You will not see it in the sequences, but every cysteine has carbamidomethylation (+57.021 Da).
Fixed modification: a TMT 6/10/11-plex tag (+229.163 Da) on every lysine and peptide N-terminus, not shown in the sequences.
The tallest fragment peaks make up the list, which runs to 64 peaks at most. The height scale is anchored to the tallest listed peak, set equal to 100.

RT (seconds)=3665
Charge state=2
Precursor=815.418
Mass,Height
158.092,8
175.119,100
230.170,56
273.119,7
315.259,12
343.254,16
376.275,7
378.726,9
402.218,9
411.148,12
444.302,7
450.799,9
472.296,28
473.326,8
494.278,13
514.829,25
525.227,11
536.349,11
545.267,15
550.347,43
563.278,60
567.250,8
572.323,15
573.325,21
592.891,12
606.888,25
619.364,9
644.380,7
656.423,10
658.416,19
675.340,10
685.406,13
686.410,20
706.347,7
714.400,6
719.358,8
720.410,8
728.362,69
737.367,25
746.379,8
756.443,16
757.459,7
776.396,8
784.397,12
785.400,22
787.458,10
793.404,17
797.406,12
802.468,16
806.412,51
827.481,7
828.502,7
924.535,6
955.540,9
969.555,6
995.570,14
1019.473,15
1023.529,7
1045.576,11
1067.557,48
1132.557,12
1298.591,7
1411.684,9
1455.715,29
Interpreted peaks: none
Proposed sequence: unknown

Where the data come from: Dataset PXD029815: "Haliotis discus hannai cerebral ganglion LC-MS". Derived from Haliotis discus hannai. Sample details: run type: fraction series; material: cerebral ganglion; time of day: 00:00 (group D) and 12:00 (group L) mixed in TMT set. Cleaved with trypsin. MS2 spectra: HCD, acquired on LTQ FT.